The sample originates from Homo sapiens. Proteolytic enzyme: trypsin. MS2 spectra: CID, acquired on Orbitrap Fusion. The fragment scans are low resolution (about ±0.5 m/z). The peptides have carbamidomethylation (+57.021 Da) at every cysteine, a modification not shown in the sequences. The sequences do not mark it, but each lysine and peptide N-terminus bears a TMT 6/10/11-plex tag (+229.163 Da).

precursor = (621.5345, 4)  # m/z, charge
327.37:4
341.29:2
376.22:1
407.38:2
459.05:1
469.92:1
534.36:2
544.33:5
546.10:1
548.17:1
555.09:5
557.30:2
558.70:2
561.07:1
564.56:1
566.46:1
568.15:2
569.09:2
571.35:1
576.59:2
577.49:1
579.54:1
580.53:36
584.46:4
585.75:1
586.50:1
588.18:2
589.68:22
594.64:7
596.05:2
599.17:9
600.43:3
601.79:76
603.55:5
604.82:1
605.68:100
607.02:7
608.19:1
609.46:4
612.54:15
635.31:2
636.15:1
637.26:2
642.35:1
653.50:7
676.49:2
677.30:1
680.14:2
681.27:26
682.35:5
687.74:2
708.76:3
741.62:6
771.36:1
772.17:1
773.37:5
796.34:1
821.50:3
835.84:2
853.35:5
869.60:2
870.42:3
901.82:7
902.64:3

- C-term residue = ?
  R, that is, arginine.

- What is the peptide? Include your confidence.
  #1 AWGHPCEM[Oxidation]CPAQPQPCRR [secure]

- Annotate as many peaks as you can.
  601.79: y14^3
681.27: b4
901.82: y14^2
853.35: y13^2
682.35: b4+i
773.37: y12^2
544.33: b3
708.76: y11^2
687.74: b9^2
588.18: y4